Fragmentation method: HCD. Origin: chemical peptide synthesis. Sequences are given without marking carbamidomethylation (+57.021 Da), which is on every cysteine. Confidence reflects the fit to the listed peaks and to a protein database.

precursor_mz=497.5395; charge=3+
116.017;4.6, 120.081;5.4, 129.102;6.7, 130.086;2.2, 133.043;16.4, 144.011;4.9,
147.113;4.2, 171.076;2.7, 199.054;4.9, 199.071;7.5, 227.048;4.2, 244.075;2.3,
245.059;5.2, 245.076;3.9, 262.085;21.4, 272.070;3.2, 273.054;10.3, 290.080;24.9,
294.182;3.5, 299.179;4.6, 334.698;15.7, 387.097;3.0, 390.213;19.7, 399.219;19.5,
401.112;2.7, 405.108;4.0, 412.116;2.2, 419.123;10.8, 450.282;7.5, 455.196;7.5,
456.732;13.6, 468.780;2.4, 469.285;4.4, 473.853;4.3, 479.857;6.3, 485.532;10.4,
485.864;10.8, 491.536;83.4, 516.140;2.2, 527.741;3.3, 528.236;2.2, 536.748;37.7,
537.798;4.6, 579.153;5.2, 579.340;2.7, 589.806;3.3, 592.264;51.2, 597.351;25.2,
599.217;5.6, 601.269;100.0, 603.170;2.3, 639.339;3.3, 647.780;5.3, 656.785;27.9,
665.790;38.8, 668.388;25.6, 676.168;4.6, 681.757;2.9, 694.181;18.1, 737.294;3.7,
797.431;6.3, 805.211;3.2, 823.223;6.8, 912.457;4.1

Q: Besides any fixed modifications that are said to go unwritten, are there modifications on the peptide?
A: No, none.

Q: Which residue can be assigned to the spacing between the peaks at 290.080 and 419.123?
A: The spacing of 129.043 matches glutamate (E), whose residue mass is 129.043.

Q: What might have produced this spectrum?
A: CEECDEAFRFK
Conf.: 0.99

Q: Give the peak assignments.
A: 147.11 y1 +K, 294.18 y2 +F, 450.28 y3 +R, 597.35 y4 +F, 299.18 y4^2, 668.39 y5 +A, 334.70 y5^2, 797.43 y6 +E, 399.22 y6^2, 912.46 y7 +D, 456.73 y7^2, 536.75 y8^2 +C, 601.27 y9^2 +E, 665.79 y10^2 +E, 290.08 b2 +CE, 419.12 b3 +E, 579.15 b4 +C, 694.18 b5 +D, 823.22 b6 +E, 599.22 b9^2 +AFR, 129.10 y1-H2O, 130.09 y1-NH3, 579.34 y4-H2O, 390.21 y6-H2O^2, 527.74 y8-H2O^2, 528.24 y8-NH3^2, 592.26 y9-H2O^2, 656.79 y10-H2O^2, 272.07 b2-H2O, 401.11 b3-H2O, 676.17 b5-H2O, 805.21 b6-H2O, 133.04 a1, 262.09 a2, 491.54 parent-H2O^3, 245.08 internal-DE, 387.10 internal-ECD-H2O, 405.11 internal-ECD, 120.08 imm F

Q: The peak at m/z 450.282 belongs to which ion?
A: Ion: y3. m/z: 450.282. Corresponds to the last 3 residues (RFK), charge 1+.

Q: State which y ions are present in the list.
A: y1, y2, y3, y4, y5, y6, y7, y8, y9 and y10.

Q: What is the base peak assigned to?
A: Ion: y9^2. m/z: 601.269. Corresponds to the last 9 residues (ECDEAFRFK), charge 2+.